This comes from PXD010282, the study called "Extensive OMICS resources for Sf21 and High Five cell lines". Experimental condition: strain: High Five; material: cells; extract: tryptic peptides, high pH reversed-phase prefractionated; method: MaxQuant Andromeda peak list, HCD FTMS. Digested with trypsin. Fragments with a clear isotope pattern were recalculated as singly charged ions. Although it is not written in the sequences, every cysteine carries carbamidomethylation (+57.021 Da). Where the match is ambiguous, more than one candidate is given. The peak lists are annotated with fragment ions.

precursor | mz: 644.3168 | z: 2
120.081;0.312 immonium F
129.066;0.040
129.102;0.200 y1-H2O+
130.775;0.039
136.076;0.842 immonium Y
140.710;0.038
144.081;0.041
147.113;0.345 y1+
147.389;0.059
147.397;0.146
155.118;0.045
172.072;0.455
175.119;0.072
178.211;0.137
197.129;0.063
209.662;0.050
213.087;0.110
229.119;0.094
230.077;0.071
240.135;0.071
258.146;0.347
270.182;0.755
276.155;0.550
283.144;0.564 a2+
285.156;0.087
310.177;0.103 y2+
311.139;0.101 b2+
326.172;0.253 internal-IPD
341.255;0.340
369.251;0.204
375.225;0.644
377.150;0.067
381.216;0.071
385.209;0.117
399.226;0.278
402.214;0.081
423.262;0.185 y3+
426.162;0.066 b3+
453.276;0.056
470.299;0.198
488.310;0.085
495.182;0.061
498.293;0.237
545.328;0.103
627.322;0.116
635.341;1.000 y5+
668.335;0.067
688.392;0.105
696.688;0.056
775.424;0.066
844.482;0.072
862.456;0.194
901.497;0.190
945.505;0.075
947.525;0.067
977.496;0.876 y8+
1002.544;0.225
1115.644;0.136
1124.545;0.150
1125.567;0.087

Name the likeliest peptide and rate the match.
YFDNIPDLYK (prob. 99%)

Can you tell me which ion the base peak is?
The peak at m/z 635.341 belongs to y5+, i.e. the last 5 residues (PDLYK), charge 1+.

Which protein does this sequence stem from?
Uncharacterized protein LOC113494853 isoform X1 (LOC113494853, A0A7E5VLK9, Trichoplusia ni), residues 455 to 464.